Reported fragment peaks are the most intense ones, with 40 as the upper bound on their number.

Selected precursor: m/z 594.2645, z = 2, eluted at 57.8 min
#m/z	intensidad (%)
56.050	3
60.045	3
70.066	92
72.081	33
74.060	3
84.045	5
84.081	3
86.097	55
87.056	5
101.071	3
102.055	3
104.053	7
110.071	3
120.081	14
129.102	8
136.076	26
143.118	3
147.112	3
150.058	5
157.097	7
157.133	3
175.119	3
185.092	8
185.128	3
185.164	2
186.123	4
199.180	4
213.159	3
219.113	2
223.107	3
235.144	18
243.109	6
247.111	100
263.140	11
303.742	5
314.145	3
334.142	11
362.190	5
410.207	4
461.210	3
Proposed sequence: VYFAGNAMSPM (98%)
Modified residues: none
Monoisotopic mass: 1186.5151 Da
Mass error: -0.6 ppm
Measured neutral mass: 1186.514 Da
Cleavage: one end was not made by the enzyme
Residues whose order the peaks leave open: V1-Y2, A4-M8
Matched peaks: 150.06 -> y1, 247.11 -> y2, 334.14 -> y3, 263.14 -> b2, 410.21 -> b3, 235.14 -> a2, 157.10 -> SP-CO internal, 185.09 -> SP internal, 219.11 -> FA internal, 243.11 -> AGN internal, 314.15 -> AGNA internal, 60.05 -> immonium S, 70.07 -> immonium P, 72.08 -> immonium V, 87.06 -> immonium N, 104.05 -> immonium M, 120.08 -> immonium F, 136.08 -> immonium Y

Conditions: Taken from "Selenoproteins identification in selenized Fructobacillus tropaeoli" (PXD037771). The analysed material came from Fructobacillus tropaeoli. Recorded for this sample: strain: CRL 2034; material: cell-free extract; medium: MRSf; time: 24 h growth; extract: size-exclusion chromatography selenium peak fraction, trypsin digest. Digestion protease: trypsin. Instrument: Q Exactive HF; fragmentation: HCD.